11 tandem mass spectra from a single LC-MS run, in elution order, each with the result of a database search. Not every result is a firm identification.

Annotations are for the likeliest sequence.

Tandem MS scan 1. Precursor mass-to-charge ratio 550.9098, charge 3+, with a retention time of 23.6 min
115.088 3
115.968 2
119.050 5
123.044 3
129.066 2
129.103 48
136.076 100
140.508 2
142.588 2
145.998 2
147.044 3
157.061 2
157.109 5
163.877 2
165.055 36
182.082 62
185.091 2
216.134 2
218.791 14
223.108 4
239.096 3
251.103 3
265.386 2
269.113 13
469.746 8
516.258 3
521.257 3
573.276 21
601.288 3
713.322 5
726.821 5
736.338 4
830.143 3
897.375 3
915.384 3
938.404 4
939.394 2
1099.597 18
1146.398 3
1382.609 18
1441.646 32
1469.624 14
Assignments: 136.076 is immonium Y, 182.082 is y1, 251.103 is y2-H2O, 269.113 is y2, 516.258 is b5, 573.276 is b6, 713.322 is y7, 726.821 is b15-NH3++, 736.338 is b7, 897.375 is y9-H2O, 915.384 is y9, 938.404 is b9, 1382.609 is b14, 1441.646 is a15, 1469.624 is b15
Possible peptides:
- RSQSGGYSDRSSGGSY 90%

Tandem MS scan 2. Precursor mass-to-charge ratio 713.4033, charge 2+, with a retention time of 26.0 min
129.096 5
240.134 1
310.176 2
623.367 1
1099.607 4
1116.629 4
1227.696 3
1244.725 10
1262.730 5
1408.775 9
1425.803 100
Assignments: 240.134 is b2-NH3, 310.176 is y2, 623.367 is b5-NH3, 1099.607 is b9-NH3, 1116.629 is b9, 1227.696 is b10-NH3, 1244.725 is b10, 1425.803 is parent
Possible peptides:
- KQRARYLAEKY 60%

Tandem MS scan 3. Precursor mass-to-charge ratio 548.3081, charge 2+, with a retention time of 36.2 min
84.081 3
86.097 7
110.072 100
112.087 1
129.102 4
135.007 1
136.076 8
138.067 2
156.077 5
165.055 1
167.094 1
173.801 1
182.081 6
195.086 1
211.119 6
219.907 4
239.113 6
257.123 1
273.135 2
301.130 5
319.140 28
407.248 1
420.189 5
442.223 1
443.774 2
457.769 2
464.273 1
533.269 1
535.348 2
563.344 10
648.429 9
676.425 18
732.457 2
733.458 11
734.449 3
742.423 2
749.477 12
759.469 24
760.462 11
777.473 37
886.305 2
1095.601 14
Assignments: 86.097 is immonium L/I, 110.072 is immonium H, 112.087 is immonium R-NH3, 136.076 is immonium Y, 167.094 is int(HG-CO), 182.081 is y1, 195.086 is int(HG), 211.119 is int(TH-CO), 239.113 is int(TH), 301.130 is y2-H2O, 319.140 is y2, 407.248 is b3, 420.189 is y3, 457.769 is b8++, 464.273 is b4, 533.269 is y4, 535.348 is a5, 563.344 is b5, 648.429 is a6, 676.425 is b6, 749.477 is a7, 759.469 is b7-H2O, 777.473 is b7, 1095.601 is parent
Possible peptides:
- RIHGVLTHY 99%

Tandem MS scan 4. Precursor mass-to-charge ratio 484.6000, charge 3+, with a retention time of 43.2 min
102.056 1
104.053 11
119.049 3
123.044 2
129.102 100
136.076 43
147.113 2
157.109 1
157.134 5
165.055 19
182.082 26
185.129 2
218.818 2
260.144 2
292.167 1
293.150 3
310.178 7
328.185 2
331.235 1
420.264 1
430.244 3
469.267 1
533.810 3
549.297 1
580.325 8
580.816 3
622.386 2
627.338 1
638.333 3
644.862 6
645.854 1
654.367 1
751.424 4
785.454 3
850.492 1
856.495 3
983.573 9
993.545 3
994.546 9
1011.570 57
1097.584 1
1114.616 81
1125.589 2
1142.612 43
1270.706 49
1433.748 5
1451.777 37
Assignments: 102.056 is immonium E, 104.053 is immonium M, 136.076 is immonium Y, 182.082 is y1, 260.144 is int(MK), 292.167 is y2-H2O, 293.150 is y2-NH3, 310.178 is y2, 328.185 is b5++, 469.267 is b8-NH3++, 627.338 is b11-NH3++, 638.333 is b5-NH3, 751.424 is b6-NH3, 850.492 is b7-NH3, 983.573 is a9, 994.546 is b9-NH3, 1011.570 is b9, 1114.616 is a10, 1125.589 is b10-NH3, 1142.612 is b10, 1270.706 is b11, 1451.777 is parent
Possible peptides:
- RVNREIVSGMKY 90%

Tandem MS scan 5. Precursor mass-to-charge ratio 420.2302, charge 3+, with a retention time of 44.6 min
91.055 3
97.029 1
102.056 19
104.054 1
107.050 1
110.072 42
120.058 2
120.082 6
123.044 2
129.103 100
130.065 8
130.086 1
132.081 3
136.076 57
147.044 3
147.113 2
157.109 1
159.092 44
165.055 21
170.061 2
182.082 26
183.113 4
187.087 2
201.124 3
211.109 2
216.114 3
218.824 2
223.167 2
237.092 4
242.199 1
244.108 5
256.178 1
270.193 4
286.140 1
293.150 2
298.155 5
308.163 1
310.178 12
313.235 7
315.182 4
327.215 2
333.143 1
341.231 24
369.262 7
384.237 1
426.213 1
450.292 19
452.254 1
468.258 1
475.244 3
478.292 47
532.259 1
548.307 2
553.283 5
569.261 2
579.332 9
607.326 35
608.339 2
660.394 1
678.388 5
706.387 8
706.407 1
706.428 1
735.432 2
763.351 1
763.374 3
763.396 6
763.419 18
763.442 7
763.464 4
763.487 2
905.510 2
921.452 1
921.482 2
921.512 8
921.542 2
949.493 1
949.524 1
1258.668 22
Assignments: 102.056 is immonium E, 110.072 is immonium H, 136.076 is immonium Y, 159.092 is immonium W, 182.082 is y1, 216.114 is int(GW-CO), 242.199 is a2, 244.108 is int(GW), 270.193 is b2, 286.140 is int(EVG), 293.150 is y2-NH3, 310.178 is y2, 313.235 is a3, 315.182 is int(WK), 341.231 is b3, 450.292 is a4, 478.292 is b4, 553.283 is y4, 607.326 is b5, 706.407 is b6, 735.432 is a7, 763.374 is y6-H2O, 763.419 is b7, 921.512 is a8, 949.493 is b8, 1258.668 is parent
Possible peptides:
- RLAHEVGWKY 99%

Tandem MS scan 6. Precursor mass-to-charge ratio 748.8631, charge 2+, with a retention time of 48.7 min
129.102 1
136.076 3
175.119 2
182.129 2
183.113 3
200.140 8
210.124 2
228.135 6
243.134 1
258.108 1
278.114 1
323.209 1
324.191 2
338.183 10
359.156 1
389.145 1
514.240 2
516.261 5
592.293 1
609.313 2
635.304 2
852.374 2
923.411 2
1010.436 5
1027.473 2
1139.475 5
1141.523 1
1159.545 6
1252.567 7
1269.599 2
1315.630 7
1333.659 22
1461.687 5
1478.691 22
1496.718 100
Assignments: 136.076 is immonium Y, 200.140 is a2, 210.124 is b2-H2O, 228.135 is b2, 323.209 is b3-H2O, 324.191 is b3-NH3, 338.183 is y2, 514.240 is y8++, 592.293 is y4-NH3, 609.313 is y4, 635.304 is y10++, 852.374 is y6-NH3, 923.411 is y7-NH3, 1010.436 is y8-NH3, 1027.473 is y8, 1139.475 is y9-NH3, 1141.523 is b10-H2O, 1159.545 is b10, 1252.567 is y10-NH3, 1269.599 is y10, 1315.630 is b11, 1496.718 is parent
Possible peptides:
- QVIESAMERDRY 90%

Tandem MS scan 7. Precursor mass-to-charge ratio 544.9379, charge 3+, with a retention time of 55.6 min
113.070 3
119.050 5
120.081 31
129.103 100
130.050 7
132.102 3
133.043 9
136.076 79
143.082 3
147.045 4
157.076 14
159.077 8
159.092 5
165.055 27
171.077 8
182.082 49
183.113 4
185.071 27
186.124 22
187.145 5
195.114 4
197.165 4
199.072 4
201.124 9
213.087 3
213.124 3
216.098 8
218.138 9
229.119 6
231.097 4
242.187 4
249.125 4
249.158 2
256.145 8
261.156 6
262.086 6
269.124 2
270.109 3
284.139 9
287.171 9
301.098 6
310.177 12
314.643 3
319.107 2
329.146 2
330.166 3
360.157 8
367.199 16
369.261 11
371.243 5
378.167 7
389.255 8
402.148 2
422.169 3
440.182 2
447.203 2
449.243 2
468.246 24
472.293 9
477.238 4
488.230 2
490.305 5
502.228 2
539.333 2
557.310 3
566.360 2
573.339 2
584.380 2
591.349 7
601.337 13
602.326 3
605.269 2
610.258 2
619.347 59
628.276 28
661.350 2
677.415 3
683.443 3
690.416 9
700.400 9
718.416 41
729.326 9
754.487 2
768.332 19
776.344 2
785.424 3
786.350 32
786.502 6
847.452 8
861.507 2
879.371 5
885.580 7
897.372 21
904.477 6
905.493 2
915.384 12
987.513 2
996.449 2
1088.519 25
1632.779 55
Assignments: 120.081 is immonium F, 136.076 is immonium Y, 159.077 is int(GT), 186.124 is b3-H2O++, 201.124 is int(EV-CO), 213.087 is int(TE-H2O), 229.119 is int(EV), 231.097 is int(TE), 242.187 is b2, 249.125 is int(FT), 262.086 is int(GTC), 287.171 is int(TGK), 310.177 is b5++, 314.643 is y6++, 330.166 is int(TEV), 360.157 is int(FTE-H2O), 367.199 is y3, 371.243 is b3-H2O, 378.167 is int(FTE), 389.255 is b3, 472.293 is b4-H2O, 477.238 is int(FTEV), 490.305 is b4, 591.349 is a5, 601.337 is b5-H2O, 602.326 is b5-NH3, 619.347 is b5, 628.276 is y6, 690.416 is a6, 700.400 is b6-H2O, 718.416 is b6, 729.326 is y7, 768.332 is y8-H2O, 786.350 is y8, 847.452 is b7, 897.372 is y9-H2O, 904.477 is b8, 915.384 is y9, 987.513 is b9-H2O, 996.449 is y10-H2O
Possible peptides:
- KLFTEVEGTCTGKYG 98%

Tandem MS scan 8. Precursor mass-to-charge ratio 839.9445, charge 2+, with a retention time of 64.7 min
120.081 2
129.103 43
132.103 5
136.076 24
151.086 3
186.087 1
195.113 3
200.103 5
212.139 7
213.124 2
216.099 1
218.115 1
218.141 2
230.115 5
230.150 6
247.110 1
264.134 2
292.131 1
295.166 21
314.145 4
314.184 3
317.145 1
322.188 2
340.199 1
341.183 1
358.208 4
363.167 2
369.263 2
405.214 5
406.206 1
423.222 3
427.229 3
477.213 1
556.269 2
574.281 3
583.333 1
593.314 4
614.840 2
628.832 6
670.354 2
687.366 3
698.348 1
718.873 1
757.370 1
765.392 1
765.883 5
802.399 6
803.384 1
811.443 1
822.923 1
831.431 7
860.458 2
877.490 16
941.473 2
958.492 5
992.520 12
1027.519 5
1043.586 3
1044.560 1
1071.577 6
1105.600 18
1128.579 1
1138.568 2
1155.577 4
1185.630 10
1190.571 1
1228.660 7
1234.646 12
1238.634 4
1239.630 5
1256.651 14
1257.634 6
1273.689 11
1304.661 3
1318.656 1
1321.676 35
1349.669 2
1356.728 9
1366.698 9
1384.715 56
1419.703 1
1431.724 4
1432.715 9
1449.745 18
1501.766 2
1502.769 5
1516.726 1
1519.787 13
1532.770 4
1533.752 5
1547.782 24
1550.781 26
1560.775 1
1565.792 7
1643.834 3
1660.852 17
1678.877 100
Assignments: 132.103 is y1, 136.076 is immonium Y, 186.087 is int(NA), 200.103 is int(AQ), 212.139 is b2-H2O, 213.124 is b2-NH3, 216.099 is int(QS), 230.115 is int(TQ), 230.150 is b2, 264.134 is int(QY-CO), 292.131 is int(QY), 295.166 is y2, 314.145 is int(NAQ), 317.145 is int(TQS), 340.199 is b3-H2O, 341.183 is b3-NH3, 358.208 is b3, 363.167 is int(AQY), 405.214 is y3-H2O, 423.222 is y3, 427.229 is b4-H2O, 477.213 is int(NAQY), 556.269 is b5-H2O, 574.281 is b5, 593.314 is b10++, 628.832 is b11++, 687.366 is b6, 765.392 is b13-H2O++, 765.883 is b13-NH3++, 802.399 is b7, 831.431 is parent-NH3++, 860.458 is y7-NH3, 877.490 is y7, 941.473 is b8-NH3, 958.492 is b8, 992.520 is y8, 1043.586 is a9, 1071.577 is b9, 1105.600 is y9, 1185.630 is b10, 1228.660 is a11, 1234.646 is y10, 1238.634 is b11-H2O, 1239.630 is b11-NH3, 1256.651 is b11, 1304.661 is y11-NH3, 1321.676 is y11, 1356.728 is a12, 1366.698 is b12-H2O, 1384.715 is b12, 1431.724 is y12-H2O, 1432.715 is y12-NH3, 1449.745 is y12, 1519.787 is a13, 1532.770 is y13-H2O, 1533.752 is y13-NH3, 1547.782 is b13, 1550.781 is y13, 1678.877 is parent
Possible peptides:
- KTQSELDRINAQYL 99%

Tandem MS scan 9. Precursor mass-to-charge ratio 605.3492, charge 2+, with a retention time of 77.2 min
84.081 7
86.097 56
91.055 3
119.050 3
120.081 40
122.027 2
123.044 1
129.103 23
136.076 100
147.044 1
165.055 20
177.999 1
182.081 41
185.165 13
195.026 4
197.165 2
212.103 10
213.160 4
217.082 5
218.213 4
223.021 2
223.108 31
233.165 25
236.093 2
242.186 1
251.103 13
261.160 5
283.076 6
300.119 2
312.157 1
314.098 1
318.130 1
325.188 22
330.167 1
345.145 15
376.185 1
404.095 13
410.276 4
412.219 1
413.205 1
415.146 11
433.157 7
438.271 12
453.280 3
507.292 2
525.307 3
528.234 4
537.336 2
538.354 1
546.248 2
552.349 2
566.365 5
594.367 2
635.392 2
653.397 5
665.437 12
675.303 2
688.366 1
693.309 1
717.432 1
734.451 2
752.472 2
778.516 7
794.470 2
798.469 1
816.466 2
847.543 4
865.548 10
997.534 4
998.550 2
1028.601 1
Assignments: 84.081 is immonium K-NH3, 86.097 is immonium L/I, 136.076 is immonium Y, 182.081 is y1, 185.165 is a2, 212.103 is int(PN), 213.160 is b2, 223.108 is int(SY-CO), 242.186 is int(LK), 251.103 is int(SY), 325.188 is int(PNI), 345.145 is y2, 438.271 is int(PNII), 453.280 is int(LKPN), 525.307 is int(PNIIS), 552.349 is b5, 665.437 is b6, 688.366 is int(PNIISY), 778.516 is b7, 847.543 is b8-H2O, 865.548 is b8, 997.534 is y8, 1028.601 is b9
Possible peptides:
- VLKPNIISYY 99%

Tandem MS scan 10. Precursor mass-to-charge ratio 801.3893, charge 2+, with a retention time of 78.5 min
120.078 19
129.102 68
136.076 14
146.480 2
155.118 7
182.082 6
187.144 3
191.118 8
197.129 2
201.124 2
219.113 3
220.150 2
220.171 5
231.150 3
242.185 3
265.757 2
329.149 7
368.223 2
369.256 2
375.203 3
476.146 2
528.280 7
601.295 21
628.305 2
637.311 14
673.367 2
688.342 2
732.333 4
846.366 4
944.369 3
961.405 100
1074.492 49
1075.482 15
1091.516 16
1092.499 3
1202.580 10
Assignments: 120.078 is immonium F, 136.076 is immonium Y, 182.082 is y1, 191.118 is int(AF-CO), 219.113 is int(AF), 242.185 is int(IK), 329.149 is y2, 476.146 is int(DMND), 528.280 is y4, 601.295 is b5, 628.305 is b11-H2O++, 637.311 is b11++, 732.333 is b6, 846.366 is b7, 944.369 is b8-NH3, 961.405 is b8, 1074.492 is b9, 1202.580 is b10
Possible peptides:
- RSEIDMNDIKAFY 99%

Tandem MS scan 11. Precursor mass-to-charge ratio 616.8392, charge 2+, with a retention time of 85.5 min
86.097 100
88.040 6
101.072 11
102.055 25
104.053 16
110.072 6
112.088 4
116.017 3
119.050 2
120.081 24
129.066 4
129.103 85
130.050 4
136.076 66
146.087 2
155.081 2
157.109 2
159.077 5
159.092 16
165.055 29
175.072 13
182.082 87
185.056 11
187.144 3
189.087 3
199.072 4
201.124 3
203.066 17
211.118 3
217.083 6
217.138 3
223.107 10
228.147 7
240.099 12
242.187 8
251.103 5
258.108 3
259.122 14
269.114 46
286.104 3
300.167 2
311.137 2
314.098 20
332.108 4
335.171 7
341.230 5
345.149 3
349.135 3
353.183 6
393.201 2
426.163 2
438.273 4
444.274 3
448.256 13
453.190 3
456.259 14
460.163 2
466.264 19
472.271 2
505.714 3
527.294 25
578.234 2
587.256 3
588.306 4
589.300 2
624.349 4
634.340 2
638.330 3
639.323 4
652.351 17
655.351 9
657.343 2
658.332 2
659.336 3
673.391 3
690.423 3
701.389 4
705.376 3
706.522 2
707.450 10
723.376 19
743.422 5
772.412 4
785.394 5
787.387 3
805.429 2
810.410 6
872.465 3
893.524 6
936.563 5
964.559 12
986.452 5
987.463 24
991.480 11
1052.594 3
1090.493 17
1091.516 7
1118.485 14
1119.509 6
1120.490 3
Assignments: 86.097 is immonium L/I, 136.076 is immonium Y, 159.092 is immonium W, 182.082 is y1, 242.187 is b2, 251.103 is y2-H2O, 269.114 is y2, 353.183 is int(PGPT), 466.264 is int(PGPTL), 639.323 is y5, 652.351 is int(PGPTLW), 690.423 is b7-NH3, 707.450 is b7, 893.524 is b8, 936.563 is a9, 964.559 is b9, 991.480 is y9
Possible peptides:
- KLPGPTLWASY 99%

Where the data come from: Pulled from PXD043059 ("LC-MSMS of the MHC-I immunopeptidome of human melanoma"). Sample species: Homo sapiens. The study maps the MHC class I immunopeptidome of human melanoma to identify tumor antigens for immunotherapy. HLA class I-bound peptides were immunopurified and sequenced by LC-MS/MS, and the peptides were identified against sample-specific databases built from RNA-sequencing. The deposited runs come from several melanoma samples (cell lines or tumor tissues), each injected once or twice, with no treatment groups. Recorded for this sample: extract: MHC class I immunoprecipitated peptides. Protease treatment was omitted before the peptides were measured. Instrument used: orbitrap.